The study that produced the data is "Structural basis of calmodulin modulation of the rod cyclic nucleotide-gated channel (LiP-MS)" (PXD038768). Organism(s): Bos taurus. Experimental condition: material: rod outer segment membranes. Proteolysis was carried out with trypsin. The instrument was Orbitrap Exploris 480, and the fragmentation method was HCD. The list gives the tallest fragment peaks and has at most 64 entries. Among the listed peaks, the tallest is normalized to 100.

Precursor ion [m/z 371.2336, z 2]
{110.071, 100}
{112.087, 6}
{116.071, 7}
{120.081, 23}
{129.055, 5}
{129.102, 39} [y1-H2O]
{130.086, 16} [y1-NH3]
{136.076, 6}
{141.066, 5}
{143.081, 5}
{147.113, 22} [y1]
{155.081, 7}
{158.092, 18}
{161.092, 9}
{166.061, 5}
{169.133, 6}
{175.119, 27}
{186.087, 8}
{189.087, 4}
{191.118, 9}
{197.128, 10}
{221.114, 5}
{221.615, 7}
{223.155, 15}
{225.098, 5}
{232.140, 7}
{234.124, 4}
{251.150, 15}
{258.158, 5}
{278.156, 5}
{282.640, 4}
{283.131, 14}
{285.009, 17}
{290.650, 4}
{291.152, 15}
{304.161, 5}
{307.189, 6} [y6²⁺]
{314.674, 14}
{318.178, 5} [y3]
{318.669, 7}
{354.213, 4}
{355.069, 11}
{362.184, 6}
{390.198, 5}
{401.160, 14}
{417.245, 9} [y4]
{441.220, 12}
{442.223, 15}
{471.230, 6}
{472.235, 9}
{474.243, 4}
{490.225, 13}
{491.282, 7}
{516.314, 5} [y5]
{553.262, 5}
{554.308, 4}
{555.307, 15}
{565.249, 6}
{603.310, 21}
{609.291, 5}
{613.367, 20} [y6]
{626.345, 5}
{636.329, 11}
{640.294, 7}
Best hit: KPVVGNK (0.90)
PTMs: none
Calculated mass: 740.4545 Da
Backbone bonds with an ion: 5 of 6
Order not shown by the fragments: G5-N6